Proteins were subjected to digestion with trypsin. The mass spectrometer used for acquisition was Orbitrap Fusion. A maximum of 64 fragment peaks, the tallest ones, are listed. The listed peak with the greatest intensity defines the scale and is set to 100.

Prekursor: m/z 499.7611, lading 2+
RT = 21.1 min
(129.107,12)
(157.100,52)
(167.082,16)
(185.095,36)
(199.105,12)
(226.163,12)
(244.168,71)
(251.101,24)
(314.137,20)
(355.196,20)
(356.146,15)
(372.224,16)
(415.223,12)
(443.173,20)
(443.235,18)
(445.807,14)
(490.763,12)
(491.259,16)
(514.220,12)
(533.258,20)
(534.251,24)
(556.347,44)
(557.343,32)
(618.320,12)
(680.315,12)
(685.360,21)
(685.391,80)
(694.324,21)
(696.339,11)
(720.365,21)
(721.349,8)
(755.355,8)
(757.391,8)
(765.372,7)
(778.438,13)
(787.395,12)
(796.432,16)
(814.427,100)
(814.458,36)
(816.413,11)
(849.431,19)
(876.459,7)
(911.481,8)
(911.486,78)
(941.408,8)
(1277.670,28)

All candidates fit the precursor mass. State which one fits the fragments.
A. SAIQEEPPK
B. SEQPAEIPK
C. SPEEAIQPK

Answer C: SPEEAIQPK. Match counts for b and y ions: 3 for A, 3 for B and 11 for C.

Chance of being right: 99%
Peak annotations: 244.168 is y2; 372.224 is y3; 556.347 is y5; 685.391 is y6; 814.427 is y7; 911.481 is y8; 185.095 is b2; 314.137 is b3; 443.173 is b4; 514.220 is b5; 755.355 is b7; 355.196 is y3-NH3; 796.432 is y7-H2O; 167.082 is b2-H2O; 157.100 is a2; 490.763 is prec-H2O++; 356.146 is internal-PEE